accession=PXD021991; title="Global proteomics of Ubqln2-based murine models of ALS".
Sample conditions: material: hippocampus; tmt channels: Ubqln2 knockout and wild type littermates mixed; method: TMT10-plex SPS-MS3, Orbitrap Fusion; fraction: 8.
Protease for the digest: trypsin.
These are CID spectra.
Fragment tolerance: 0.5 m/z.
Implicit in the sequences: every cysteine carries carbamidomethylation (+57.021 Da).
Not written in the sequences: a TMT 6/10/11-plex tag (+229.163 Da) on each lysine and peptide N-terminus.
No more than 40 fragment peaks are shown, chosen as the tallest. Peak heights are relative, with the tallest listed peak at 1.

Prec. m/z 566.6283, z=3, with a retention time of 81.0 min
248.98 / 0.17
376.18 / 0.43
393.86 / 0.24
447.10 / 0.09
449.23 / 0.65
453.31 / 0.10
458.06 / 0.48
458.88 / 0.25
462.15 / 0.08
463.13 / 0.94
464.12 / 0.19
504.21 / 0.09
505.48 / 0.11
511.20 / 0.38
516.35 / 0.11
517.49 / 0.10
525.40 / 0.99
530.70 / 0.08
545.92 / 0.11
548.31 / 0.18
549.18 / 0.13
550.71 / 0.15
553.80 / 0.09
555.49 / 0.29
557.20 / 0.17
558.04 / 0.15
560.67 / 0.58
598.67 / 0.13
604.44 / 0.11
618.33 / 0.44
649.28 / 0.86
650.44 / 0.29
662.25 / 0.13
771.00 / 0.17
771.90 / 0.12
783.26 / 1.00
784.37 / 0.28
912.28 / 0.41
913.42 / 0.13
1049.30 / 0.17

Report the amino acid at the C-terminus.
Lysine (K).

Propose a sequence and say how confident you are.
QFYDEHWSK - 99%

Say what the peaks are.
y1	376.18
y4(2+)	393.86
y5-H2O(2+)	449.23
y5(2+)	458.06
y2	463.13
y2 M+1	464.12
b6(2+)	525.40
precursor-H2O(3+)	560.67
b7(2+)	618.33
y3	649.28
y3 M+1	650.44
b4	783.26
b4 M+1	784.37
b5	912.28
b5 M+1	913.42
b6	1049.30